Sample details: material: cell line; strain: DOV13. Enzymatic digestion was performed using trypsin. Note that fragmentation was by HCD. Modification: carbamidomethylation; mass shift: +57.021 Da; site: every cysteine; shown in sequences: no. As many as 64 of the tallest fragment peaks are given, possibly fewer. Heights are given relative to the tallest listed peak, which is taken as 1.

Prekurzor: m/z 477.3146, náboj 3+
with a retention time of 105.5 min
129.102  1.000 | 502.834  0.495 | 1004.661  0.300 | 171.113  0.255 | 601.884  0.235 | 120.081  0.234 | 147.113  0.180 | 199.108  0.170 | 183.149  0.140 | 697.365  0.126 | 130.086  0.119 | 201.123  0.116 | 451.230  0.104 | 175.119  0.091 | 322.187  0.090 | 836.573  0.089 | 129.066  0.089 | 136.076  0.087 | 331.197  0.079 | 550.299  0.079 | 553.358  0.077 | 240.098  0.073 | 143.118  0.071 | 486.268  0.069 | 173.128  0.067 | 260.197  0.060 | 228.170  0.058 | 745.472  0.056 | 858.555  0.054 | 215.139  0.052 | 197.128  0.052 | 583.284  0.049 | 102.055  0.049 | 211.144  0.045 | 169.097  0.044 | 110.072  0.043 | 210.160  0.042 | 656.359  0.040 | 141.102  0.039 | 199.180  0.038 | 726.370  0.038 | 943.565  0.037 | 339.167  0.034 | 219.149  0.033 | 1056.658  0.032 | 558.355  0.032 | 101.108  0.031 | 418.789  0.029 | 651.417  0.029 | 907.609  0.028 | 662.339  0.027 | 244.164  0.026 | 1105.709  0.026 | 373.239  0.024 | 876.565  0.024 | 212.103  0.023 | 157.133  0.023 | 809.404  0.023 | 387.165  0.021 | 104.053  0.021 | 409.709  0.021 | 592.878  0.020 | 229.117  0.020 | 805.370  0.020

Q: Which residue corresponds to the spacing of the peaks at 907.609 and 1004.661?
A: The gap amounts to 97.052; the matching residue is proline (P) at residue mass 97.053.

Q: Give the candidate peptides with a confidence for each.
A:
* KVPTPAPRPLLLK, 0.99

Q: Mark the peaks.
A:
a(1) 101.108
y(1)-18 129.102
y(1)-17 130.086
y(1) 147.113
b(2)-18 210.160
b(2)-17 211.144
b(2) 228.170
y(2) 260.197
y(7)^2 418.789
y(9)^2 502.834
y(10)^2 553.358
y(11)-18^2 592.878
y(11)^2 601.884
y(12)^2 651.417
y(7) 836.573
y(8) 907.609
y(9) 1004.661
y(10) 1105.709